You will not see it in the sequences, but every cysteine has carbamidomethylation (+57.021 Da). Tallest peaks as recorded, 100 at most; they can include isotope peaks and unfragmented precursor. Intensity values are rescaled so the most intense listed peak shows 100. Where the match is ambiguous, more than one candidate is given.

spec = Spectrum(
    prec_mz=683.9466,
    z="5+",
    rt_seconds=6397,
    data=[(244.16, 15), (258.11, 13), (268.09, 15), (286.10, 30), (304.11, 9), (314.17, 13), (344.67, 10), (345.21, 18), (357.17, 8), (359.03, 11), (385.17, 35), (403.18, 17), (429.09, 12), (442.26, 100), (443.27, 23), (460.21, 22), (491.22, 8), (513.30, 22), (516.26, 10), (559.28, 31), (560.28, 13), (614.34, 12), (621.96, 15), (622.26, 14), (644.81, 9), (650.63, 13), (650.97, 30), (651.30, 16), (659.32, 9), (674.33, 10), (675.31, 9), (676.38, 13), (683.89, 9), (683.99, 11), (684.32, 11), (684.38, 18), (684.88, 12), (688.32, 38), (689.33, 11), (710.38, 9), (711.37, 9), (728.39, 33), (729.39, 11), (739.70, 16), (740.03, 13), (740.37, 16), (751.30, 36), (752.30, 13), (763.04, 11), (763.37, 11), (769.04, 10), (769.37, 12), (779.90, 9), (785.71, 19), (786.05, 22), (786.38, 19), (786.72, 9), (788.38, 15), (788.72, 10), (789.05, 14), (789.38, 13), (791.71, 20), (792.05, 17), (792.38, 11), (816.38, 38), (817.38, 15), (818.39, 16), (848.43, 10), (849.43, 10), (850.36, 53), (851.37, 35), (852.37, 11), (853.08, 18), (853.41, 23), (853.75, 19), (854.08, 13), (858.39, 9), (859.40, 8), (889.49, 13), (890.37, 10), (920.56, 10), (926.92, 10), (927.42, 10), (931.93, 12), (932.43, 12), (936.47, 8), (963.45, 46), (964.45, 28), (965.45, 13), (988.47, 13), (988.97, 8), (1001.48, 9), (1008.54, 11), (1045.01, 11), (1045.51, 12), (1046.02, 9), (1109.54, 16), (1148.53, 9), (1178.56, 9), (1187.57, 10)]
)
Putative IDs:
  RSSEVEQLSQSEDHLHLLQSSPSLNTAPPTK (confidence 0.99)
PTMs: none; Chemical formula: C144H235N43O53; Precursor mass error: -1.4 ppm; Bonds covered: 13 of 30; Observed mass: 3414.697 Da
Ions assigned:
internal-SSE-H2O	286.10
internal-SSE	304.11
b6(2+)	344.67
y3	345.21
internal-VEQ	357.17
internal-SSEV	403.18
y4	442.26
y4 13C	443.27
b4	460.21
y5	513.30
b5	559.28
b5 13C	560.28
y6	614.34
b17(3+)	659.32
b6	688.32
b6 13C	689.33
y7-H2O	710.38
y7-NH3	711.37
y7	728.39
y7 13C	729.39
b19(3+)	739.70
b19(3+) 13C	740.03
b19(3+) 13C2	740.37
a7	788.38
a7 13C	789.38
b7	816.38
b7 13C	817.38
b16(2+)	931.93
b16(2+) 13C	932.43
b17(2+)	988.47
b17(2+) 13C	988.97
y10-NH3	1008.54
b18(2+)	1045.01
b18(2+) 13C	1045.51
b18(2+) 13C2	1046.02

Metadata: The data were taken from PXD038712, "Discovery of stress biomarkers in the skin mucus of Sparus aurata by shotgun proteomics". Sample organism: Sparus aurata. Sample conditions: material: skin mucus; treatment: hypoxia. The protease here was trypsin. For these measurements the instrument was Q Exactive.